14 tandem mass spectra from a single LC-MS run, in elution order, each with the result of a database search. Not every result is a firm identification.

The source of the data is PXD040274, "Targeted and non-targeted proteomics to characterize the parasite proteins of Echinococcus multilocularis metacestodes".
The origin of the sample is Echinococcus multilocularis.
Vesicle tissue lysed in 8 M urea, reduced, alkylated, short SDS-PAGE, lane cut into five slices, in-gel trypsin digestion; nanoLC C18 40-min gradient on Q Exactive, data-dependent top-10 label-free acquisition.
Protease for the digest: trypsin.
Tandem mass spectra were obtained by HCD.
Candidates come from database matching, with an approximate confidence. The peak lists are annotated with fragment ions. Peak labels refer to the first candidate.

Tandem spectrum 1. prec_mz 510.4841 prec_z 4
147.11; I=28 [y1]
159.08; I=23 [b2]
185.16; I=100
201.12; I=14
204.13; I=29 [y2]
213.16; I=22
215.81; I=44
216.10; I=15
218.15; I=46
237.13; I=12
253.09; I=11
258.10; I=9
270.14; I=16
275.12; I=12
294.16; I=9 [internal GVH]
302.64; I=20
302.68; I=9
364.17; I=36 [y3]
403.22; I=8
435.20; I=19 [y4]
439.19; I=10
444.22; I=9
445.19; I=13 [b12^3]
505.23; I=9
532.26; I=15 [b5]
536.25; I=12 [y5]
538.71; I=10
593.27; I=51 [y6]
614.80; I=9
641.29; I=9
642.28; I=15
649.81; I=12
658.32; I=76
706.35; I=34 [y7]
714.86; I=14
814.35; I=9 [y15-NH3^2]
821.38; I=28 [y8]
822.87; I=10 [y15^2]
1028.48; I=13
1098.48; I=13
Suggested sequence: TGVHHYNGTNHDLGTAC(+57.02)GK [almost certain]
Error: -0.1 ppm

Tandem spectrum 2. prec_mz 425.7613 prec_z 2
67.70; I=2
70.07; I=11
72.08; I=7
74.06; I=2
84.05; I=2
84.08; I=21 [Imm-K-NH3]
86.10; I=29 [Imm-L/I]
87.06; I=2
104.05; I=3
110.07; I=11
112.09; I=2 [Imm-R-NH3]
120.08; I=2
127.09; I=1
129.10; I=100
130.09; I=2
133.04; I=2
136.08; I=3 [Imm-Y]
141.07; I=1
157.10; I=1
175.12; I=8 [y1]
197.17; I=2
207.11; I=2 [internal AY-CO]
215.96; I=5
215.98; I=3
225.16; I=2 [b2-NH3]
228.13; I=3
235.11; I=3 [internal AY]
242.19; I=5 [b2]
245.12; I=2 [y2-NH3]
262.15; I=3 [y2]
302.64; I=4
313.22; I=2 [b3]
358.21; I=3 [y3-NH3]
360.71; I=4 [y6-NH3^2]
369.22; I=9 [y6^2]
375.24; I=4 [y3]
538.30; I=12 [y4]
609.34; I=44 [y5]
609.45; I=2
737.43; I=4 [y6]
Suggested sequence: LKAYLSR [almost certain]
Error: +1.0 ppm

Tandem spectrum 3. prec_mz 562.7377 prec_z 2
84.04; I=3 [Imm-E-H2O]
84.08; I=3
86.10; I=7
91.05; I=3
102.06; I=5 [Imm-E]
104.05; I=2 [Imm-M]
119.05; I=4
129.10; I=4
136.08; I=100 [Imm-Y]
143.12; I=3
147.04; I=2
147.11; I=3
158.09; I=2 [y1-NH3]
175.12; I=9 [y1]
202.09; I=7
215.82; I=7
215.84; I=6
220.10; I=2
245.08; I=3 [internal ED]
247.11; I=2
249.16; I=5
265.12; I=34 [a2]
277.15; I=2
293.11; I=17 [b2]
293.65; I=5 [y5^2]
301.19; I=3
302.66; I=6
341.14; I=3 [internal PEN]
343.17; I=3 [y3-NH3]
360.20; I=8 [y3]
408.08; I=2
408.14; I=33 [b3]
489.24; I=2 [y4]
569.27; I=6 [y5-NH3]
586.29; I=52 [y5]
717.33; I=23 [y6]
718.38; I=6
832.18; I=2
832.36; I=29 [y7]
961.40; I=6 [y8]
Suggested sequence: YEDMPENAR [almost certain]
Error: +0.4 ppm

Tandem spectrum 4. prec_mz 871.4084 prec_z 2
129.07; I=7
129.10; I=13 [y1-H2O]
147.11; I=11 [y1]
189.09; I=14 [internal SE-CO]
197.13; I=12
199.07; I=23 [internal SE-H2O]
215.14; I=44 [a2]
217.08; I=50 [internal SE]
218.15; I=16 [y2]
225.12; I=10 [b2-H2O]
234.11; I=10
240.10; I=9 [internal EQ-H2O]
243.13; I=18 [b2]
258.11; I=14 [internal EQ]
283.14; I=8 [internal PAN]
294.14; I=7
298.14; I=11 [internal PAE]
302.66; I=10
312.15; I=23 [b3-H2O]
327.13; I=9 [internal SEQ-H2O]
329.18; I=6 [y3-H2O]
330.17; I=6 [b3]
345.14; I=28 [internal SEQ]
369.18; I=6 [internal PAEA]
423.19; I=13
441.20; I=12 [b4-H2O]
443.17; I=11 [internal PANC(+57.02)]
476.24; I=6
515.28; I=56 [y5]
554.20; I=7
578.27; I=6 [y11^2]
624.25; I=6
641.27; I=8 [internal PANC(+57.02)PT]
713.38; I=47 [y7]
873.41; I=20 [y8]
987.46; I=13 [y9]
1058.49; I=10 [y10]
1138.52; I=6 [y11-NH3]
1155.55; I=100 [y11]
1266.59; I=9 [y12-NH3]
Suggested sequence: EISEQPANC(+57.02)PTPAEAK [almost certain]
Error: +1.9 ppm

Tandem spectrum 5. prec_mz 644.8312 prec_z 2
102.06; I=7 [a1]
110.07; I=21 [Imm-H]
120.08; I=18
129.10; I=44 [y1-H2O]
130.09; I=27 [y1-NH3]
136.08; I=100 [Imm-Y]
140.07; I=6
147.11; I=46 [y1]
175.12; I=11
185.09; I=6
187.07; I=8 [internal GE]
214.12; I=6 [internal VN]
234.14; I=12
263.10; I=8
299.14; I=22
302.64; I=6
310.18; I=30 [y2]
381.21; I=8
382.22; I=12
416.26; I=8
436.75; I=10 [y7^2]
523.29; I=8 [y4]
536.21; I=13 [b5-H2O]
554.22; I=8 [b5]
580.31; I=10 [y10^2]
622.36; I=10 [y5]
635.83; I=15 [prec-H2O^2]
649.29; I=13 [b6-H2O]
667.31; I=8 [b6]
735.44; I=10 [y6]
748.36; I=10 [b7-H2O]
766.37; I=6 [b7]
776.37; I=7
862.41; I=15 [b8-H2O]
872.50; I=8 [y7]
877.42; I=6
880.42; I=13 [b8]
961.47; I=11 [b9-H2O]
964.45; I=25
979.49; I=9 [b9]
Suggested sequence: ETGEHLVNVYK [almost certain]
Error: +1.5 ppm

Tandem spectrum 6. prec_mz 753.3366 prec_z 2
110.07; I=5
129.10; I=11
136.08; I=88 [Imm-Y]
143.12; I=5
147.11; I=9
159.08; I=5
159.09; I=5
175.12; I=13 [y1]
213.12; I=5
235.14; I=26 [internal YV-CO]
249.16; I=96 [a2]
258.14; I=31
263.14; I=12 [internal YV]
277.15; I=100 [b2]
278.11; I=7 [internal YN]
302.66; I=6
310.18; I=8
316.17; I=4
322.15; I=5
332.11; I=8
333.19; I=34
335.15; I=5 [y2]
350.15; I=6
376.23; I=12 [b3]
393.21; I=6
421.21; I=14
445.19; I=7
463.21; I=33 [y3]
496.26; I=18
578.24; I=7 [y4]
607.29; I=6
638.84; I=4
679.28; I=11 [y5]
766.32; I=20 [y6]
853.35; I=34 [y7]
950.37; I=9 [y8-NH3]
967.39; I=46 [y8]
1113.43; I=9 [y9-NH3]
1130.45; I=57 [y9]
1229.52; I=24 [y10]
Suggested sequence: LYVYNSSTDQC(+57.02)R [almost certain]
Error: -2.0 ppm

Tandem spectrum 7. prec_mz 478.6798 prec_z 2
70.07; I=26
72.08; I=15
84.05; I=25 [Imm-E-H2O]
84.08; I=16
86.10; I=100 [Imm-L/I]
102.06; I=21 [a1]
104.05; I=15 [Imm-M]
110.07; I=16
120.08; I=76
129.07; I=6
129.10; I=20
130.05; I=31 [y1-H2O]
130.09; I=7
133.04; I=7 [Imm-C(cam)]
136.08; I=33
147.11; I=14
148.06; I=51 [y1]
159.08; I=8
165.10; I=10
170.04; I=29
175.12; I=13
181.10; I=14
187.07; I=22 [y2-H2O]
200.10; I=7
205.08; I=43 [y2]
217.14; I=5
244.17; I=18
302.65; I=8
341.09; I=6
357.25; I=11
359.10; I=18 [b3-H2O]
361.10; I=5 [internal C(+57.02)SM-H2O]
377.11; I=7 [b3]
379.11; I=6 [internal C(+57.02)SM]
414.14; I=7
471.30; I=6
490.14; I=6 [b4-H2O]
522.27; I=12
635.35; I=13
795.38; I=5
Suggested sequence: EC(+57.02)SMMLGE [highly likely]
Error: +0.1 ppm

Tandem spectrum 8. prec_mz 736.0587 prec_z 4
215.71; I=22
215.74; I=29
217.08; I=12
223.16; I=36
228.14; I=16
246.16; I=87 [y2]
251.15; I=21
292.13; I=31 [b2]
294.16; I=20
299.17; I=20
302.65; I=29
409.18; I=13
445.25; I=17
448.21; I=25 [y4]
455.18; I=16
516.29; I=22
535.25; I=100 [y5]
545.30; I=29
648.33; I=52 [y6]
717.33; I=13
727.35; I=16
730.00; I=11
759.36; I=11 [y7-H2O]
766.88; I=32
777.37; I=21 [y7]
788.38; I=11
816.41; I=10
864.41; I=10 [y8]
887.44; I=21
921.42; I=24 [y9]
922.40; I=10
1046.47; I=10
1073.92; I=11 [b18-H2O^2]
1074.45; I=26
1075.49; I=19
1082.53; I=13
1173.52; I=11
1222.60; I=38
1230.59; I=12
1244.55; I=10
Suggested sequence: YQSEVYHAYHFTC(+57.02)SSC(+57.02)GSELSSDAR [highly likely]
Error: -0.8 ppm

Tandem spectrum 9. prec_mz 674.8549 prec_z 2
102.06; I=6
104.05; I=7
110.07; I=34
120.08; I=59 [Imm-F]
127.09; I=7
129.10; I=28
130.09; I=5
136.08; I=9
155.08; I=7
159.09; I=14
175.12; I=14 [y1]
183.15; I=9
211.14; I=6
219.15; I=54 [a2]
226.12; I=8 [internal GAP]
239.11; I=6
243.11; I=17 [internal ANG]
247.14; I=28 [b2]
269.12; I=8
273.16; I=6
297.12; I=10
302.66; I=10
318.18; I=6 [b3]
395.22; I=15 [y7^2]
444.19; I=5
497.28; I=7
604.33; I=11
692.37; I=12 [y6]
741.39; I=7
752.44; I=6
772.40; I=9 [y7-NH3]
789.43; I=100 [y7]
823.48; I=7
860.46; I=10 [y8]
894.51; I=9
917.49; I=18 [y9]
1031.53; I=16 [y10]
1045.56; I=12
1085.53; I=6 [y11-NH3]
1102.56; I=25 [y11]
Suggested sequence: FVANGAPPSVFSR [almost certain]
Error: +1.3 ppm

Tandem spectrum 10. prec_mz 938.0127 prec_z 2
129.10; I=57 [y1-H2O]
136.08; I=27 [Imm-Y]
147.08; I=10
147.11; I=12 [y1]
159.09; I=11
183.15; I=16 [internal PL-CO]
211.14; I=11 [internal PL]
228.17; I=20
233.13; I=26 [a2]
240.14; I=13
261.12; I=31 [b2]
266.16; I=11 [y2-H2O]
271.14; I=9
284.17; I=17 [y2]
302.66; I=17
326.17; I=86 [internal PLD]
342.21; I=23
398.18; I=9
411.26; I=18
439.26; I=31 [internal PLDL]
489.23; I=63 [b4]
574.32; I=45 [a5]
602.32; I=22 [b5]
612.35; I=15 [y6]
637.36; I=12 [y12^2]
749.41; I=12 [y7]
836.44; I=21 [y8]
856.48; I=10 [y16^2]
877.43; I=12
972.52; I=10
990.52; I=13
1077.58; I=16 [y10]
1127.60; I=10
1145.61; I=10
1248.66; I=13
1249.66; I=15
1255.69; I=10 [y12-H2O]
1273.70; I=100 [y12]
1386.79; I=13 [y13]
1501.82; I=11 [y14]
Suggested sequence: YPLDLPVLQSHGASLHK [almost certain]
Error: +3.1 ppm

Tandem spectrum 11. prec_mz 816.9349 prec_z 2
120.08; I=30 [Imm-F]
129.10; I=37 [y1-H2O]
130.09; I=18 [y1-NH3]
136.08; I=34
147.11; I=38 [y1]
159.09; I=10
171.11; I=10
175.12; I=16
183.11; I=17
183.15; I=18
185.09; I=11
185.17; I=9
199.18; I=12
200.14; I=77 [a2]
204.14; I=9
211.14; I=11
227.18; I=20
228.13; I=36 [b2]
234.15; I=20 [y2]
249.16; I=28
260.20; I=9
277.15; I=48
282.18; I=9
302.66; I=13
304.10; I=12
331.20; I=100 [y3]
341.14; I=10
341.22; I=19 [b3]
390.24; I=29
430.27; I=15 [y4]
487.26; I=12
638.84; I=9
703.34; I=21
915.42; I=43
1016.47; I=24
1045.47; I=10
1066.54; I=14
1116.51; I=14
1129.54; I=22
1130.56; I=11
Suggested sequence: NLLDSAQSNLFVPSK [highly likely]
Error: +2.1 ppm
Likely interfering peptide: YLLLLTPDSESPQR/2 at m/z 816.44, with y1 175.12, b2 277.15, b3 390.24, y4 487.26, y6 703.34, y8 915.42, y9 1016.47, y10 1129.54

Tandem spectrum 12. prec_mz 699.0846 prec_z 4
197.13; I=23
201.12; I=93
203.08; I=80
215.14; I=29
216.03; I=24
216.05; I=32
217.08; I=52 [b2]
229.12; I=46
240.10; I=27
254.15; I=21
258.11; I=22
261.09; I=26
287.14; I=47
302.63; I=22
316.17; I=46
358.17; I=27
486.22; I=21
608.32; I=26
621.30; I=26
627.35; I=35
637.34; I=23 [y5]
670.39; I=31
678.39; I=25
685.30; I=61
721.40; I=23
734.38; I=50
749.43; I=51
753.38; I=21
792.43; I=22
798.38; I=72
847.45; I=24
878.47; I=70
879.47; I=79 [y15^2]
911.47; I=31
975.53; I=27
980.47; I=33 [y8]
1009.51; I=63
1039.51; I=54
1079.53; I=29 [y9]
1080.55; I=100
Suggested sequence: TDMETAYSHITDVIHVVDEPMYVK [about even]

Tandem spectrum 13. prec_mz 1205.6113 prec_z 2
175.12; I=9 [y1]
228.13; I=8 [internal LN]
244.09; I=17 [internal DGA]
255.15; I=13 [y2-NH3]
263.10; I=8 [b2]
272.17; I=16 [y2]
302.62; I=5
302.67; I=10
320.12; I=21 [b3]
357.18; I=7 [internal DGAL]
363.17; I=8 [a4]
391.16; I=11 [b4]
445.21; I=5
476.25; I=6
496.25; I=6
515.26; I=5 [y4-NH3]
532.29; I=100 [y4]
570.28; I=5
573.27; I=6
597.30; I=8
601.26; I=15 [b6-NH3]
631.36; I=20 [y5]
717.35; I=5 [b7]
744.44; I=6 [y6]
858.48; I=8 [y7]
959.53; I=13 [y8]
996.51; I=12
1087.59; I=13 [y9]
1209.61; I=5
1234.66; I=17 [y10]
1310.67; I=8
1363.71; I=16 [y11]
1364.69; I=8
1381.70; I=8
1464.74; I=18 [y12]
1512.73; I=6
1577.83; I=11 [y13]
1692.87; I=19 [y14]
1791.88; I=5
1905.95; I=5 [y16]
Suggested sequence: FDGALNVDLTEFQTNLVPYPR as its M+1 isotope [highly likely]

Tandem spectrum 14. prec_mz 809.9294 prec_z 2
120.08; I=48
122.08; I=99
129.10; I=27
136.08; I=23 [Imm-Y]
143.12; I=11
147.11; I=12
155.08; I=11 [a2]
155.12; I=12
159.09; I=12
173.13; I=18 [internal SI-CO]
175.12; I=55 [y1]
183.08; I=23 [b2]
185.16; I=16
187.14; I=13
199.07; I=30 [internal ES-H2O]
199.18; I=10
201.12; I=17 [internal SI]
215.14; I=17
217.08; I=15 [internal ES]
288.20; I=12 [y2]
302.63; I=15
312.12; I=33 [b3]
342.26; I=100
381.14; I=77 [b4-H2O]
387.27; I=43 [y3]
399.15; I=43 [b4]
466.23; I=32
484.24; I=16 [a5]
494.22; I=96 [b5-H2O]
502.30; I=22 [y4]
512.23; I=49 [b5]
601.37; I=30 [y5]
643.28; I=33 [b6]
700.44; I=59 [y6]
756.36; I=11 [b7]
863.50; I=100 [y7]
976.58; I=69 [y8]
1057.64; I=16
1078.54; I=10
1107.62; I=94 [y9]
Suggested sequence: (-17.03)-QAESIMLYVVDVIR [almost certain]
Error: +0.4 ppm